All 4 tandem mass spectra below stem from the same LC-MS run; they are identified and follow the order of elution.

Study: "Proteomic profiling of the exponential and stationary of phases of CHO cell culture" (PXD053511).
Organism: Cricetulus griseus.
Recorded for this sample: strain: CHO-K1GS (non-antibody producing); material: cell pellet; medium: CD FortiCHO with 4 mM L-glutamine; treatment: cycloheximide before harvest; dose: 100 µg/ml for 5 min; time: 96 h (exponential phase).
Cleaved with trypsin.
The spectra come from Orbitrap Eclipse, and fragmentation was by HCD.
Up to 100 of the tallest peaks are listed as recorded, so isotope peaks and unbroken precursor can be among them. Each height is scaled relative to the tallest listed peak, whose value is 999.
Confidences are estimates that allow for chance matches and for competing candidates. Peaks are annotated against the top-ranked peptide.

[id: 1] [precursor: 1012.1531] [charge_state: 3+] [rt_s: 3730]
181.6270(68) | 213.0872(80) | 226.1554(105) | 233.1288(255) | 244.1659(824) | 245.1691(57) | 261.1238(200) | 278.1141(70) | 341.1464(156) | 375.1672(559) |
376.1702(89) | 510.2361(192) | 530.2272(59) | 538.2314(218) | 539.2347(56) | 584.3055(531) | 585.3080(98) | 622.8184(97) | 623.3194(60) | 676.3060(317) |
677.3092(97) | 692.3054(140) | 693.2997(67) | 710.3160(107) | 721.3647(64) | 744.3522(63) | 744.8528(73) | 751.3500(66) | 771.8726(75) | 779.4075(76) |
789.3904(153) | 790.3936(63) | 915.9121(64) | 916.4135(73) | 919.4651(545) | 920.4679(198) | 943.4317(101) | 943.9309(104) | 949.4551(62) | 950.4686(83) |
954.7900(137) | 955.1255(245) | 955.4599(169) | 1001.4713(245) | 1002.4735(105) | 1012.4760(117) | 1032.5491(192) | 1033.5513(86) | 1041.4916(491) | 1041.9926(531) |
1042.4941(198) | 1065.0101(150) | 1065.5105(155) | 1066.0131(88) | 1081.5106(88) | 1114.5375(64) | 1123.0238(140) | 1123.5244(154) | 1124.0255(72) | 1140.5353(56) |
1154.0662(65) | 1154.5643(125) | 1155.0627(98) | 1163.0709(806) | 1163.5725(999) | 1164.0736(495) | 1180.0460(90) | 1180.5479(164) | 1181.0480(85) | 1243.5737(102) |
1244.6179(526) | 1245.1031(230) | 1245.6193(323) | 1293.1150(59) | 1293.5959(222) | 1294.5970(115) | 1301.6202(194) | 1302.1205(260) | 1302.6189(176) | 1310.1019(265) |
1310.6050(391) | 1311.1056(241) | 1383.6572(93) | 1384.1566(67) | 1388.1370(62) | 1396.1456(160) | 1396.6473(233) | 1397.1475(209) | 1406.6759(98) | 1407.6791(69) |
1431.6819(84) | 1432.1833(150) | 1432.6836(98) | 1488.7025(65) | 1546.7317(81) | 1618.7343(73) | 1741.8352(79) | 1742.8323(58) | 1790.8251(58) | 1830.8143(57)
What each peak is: y2+ +PK 244.1659, y5+ +PQD 584.3055, y6+ +H 721.3647, y8+ +PT 919.4651, y9+ +I 1032.5491, y11+ +PD 1244.6179, y11++ 622.8184, y14+ +GNM 1546.7317, y19++ 1065.0101, y20++ +V 1114.5375, y21++ +P 1163.0709, y23++ +NY 1301.6202, y25++ +PY 1431.6819, y25+++ 954.7900, b6+ 710.3160, b13+ 1488.7025, b16+ +GNM 1790.8251, b25++ 1396.1456, y2-H2O+ 226.1554, y21-H2O++ 1154.0662, y21-NH3++ 1154.5643, y23-NH3++ 1293.1150, b5-NH3+ 530.2272, b6-H2O+ 692.3054, internal PD 213.0872, internal PY-CO 233.1288, internal PY 261.1238, internal YN 278.1141, internal PQD 341.1464, internal PYN 375.1672, internal PYNY 538.2314, internal PTHPQD 676.3060, y2+ isotope 245.1691, internal PYN isotope 376.1702, internal PYNY isotope 539.2347, y5+ isotope 585.3080, y11++ isotope 623.3194, internal PTHPQD isotope 677.3092, y8+ isotope 920.4679, y25+++ isotope 955.1255, y25+++ 2nd isotope 955.4599, y9+ isotope 1033.5513, y19++ isotope 1065.5105, y19++ 2nd isotope 1066.0131, y21-NH3++ isotope 1155.0627, y21++ isotope 1163.5725, y21++ 2nd isotope 1164.0736, y11+ isotope 1245.6193, y23++ isotope 1302.1205, y23++ 2nd isotope 1302.6189, b25++ isotope 1396.6473, b25++ 2nd isotope 1397.1475, y25++ isotope 1432.1833, y25++ 2nd isotope 1432.6836
Call: ATPYNYPVPVRDDGNMPDIPTHPQDPK, almost certain, 99%
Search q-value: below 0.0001
Order not shown by the fragments: A1-T2, P3-Y4, N5-Y6, P9-D13, G14-M16, P17-D18, P20-T21, P23-D25, P26-K27

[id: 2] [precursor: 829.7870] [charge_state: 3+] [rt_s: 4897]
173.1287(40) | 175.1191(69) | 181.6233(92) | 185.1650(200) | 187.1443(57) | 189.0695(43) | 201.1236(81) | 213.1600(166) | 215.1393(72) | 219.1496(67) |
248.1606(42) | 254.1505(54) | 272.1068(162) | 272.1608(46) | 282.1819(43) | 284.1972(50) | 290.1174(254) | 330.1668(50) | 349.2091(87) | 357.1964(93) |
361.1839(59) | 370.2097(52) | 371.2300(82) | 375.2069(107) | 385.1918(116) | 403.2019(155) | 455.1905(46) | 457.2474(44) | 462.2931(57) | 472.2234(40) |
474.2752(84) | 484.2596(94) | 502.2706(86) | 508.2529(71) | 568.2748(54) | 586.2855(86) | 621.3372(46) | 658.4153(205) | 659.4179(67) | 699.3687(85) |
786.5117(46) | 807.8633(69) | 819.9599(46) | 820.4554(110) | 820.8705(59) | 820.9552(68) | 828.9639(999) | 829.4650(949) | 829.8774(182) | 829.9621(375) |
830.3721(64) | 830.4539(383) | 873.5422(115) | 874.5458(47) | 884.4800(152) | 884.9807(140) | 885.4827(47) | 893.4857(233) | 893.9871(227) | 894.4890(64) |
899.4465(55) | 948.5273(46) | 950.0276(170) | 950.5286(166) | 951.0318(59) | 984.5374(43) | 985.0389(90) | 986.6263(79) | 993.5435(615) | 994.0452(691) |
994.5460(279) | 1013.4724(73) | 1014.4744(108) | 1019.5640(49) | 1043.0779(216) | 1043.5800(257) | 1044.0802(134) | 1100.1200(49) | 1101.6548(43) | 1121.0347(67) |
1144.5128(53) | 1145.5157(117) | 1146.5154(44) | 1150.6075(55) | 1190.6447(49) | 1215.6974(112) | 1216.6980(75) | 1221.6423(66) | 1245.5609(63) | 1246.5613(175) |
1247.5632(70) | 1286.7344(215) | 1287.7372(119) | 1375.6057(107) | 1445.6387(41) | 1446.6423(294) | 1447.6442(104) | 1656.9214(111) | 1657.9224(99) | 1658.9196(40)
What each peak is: y2+ +TK 248.1606, y3+ +T 349.2091, y4+ +L 462.2931, y6+ +PV 658.4153, y7+ +K 786.5117, y8+ +S 873.5422, y9+ +I 986.6263, y10+ +D 1101.6548, y11+ +N 1215.6974, y12+ +A 1286.7344, y16+ 1656.9214, y17++ +E 893.4857, y18++ +L 950.0276, y19++ +S 993.5435, y20++ +V 1043.0779, b2+ +MG 189.0695, b3+ +T 290.1174, b4+ +L 403.2019, b5+ +V 502.2706, y16-H2O++ 819.9599, y16-NH3++ 820.4554, y17-H2O++ 884.4800, y19-H2O++ 984.5374, y19-NH3++ 985.0389, b3-H2O+ 272.1068, b4-H2O+ 385.1918, b5-H2O+ 484.2596, a4+ 375.2069, a5+ 474.2752, internal SL-CO 173.1287, internal TL-CO 187.1443, internal SL 201.1236, internal TL 215.1393, internal GTL-H2O 254.1505, internal GTL 272.1608, internal SLE 330.1668, internal GTLV 371.2300, y6+ isotope 659.4179, y16-NH3++ isotope 820.9552, y8+ isotope 874.5458, y17-H2O++ isotope 884.9807, y17-H2O++ 2nd isotope 885.4827, y17++ isotope 893.9871, y17++ 2nd isotope 894.4890, y18++ isotope 950.5286, y18++ 2nd isotope 951.0318, y19++ isotope 994.0452, y19++ 2nd isotope 994.5460, y20++ isotope 1043.5800, y20++ 2nd isotope 1044.0802, y11+ isotope 1216.6980, y12+ isotope 1287.7372, y16+ isotope 1657.9224, y16+ 2nd isotope 1658.9196
Call: MGTLVSLEPSSVANDISKPVLTTK, almost certain, 99%
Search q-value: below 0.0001
Order not shown by the fragments: M1-G2, P9-V12, P19-V20, T23-K24
Probably co-isolated: IVAETMDNYLFGER, 2+, precursor 829.40. Ions: y1+ 175.1191, b2+ 213.1600, b3+ 284.1972, y3+ 361.1839, y4+ 508.2529, y5+ 621.3372, y8+ 1013.4724, y9+ 1144.5128, y10+ 1245.5609, y12+ 1445.6387

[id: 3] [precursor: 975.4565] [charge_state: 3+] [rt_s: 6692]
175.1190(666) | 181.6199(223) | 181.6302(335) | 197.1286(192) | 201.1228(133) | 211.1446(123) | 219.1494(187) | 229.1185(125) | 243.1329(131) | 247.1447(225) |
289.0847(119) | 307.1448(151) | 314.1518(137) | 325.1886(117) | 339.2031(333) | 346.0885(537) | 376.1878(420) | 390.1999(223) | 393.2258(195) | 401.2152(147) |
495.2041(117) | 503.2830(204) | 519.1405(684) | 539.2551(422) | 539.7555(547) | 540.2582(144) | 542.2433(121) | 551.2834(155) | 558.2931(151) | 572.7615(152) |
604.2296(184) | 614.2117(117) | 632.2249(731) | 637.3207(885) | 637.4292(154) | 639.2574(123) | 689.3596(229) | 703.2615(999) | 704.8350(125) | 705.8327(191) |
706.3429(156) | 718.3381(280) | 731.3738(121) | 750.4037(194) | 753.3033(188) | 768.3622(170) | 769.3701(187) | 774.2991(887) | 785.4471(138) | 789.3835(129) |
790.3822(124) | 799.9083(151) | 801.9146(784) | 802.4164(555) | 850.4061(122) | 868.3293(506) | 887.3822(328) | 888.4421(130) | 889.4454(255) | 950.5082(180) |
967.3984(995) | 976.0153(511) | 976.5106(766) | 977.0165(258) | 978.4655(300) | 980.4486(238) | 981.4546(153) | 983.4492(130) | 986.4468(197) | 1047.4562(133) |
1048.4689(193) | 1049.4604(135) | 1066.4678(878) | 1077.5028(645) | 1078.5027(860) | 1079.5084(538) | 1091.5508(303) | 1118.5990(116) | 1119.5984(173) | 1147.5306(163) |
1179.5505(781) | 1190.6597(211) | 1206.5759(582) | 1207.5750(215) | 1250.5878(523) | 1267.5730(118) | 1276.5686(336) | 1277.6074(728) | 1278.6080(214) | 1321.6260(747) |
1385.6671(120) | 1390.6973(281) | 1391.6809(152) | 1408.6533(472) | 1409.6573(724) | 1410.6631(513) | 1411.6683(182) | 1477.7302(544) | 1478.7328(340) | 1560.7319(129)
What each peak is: y1+ +R 175.1190, y3+ +PE 401.2152, y6+ +YGF 768.3622, y8+ +PD 980.4486, y9+ +P 1077.5028, y9++ 539.2551, y12+ +PSF 1408.6533, y12++ 704.8350, b7+ 706.3429, b10+ +EPD 1047.4562, b13+ +PLQ 1385.6671, y10-H2O+ 1206.5759, y9++ isotope 539.7555, y9++ 2nd isotope 540.2582, y8+ isotope 981.4546, y9+ isotope 1078.5027, y9+ 2nd isotope 1079.5084, y10-H2O+ isotope 1207.5750, y12+ isotope 1409.6573, y12+ 2nd isotope 1410.6631, y12+ 3rd isotope 1411.6683
Call: YLGDASVEPDPLQMPSFPPDYGFPER, highly likely, 90%
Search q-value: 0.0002
Order not shown by the fragments: Y1-V7, E8-D10, P11-Q13, P15-F17, P19-D20, Y21-F23, P24-E25

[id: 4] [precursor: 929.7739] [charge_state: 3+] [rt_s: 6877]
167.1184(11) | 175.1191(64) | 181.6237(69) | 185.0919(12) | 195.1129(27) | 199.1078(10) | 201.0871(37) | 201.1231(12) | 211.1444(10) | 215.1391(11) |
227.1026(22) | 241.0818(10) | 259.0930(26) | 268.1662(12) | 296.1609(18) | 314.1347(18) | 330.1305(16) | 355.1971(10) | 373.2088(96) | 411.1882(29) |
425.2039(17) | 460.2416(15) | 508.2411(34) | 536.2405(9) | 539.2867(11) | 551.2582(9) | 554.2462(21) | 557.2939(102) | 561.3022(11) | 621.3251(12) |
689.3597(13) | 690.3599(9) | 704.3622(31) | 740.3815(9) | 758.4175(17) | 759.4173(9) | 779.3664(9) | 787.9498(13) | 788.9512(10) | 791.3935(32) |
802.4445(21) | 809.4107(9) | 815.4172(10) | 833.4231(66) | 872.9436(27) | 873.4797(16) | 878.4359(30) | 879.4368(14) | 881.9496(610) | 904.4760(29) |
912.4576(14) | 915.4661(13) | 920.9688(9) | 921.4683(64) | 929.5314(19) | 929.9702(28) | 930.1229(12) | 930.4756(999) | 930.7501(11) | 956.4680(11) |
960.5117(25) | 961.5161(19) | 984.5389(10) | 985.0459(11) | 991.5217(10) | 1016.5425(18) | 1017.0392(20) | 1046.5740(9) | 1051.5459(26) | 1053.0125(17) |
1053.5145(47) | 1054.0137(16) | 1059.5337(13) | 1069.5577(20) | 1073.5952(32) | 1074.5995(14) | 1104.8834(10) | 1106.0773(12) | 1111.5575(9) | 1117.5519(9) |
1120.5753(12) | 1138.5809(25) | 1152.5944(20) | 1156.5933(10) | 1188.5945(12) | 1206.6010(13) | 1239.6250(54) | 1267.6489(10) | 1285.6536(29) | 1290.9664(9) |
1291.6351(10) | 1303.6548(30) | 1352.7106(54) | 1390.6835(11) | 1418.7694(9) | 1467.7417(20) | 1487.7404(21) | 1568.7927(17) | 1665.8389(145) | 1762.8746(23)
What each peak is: y1+ +R 175.1191, y5+ 561.3022, y6+ +Q 689.3597, y7+ +I 802.4445, y8+ +A 873.4797, y9+ +S 960.5117, y10+ +L 1073.5952, y20++ 1053.0125, b3+ +(-17.03)-QLA 296.1609, b4+ +E 425.2039, b5+ +E 554.2462, y17-NH3++ 872.9436, b5-H2O+ 536.2405, a3+ 268.1662, y6+ isotope 690.3599, y9+ isotope 961.5161, y10+ isotope 1074.5995
Call: (-17.03)-QLAEEEPMDTDQGSTVLSAIQSEVAR, highly likely, 90%
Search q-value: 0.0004
Order not shown by the fragments: Q1-A3, P7-V16, S22-A25